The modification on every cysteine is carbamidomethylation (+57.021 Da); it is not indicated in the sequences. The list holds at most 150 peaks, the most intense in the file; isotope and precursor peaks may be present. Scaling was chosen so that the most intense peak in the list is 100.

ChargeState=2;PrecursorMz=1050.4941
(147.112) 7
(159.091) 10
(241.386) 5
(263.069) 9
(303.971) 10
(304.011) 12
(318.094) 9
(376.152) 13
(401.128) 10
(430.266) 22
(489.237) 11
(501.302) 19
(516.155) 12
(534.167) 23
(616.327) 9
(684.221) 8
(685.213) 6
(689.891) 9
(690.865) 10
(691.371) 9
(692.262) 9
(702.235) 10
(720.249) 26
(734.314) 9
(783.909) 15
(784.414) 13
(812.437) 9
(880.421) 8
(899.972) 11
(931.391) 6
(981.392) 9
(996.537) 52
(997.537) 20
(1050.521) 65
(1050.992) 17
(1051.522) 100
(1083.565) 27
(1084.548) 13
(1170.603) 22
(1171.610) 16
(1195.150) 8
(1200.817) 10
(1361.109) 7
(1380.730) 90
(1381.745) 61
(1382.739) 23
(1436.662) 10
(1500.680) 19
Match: DDSTDWPLSSPSPVDAPSVK [0.99]
Monoisotopic mass: 2098.9695 Da | Error: +2.0 ppm | Cleavages seen: 11 of 19 | Protein: Eukaryotic translation initiation factor 2-alpha kinase 3 (EIF2AK3, A5D791) | Position in protein: 677-696 | Organism: Bos taurus | Measured neutral mass: 2098.974 Da
Peak assignments: 147.112: y1; 430.266: y4; 501.302: y5; 616.327: y6; 812.437: y8; 996.537: y10; 1083.565: y11; 1170.603: y12; 1380.730: y14; 690.865: y14²⁺; 783.909: y15²⁺; 318.094: b3; 534.167: b5; 720.249: b6; 401.128: b4-H2O; 516.155: b5-H2O; 702.235: b6-H2O; 159.091: imm. W; 691.371: y14²⁺ isotope; 784.414: y15²⁺ isotope; 997.537: y10 isotope; 1171.610: y12 isotope; 1381.745: y14 isotope; 1382.739: y14 2nd isotope

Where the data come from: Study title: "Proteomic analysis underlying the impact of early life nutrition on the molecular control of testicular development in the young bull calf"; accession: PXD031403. The sample under study is from Bos taurus. The sample: material: testes parenchyma. The proteins underwent trypsin digestion. Tandem mass spectra were obtained on Q Exactive by means of HCD fragmentation.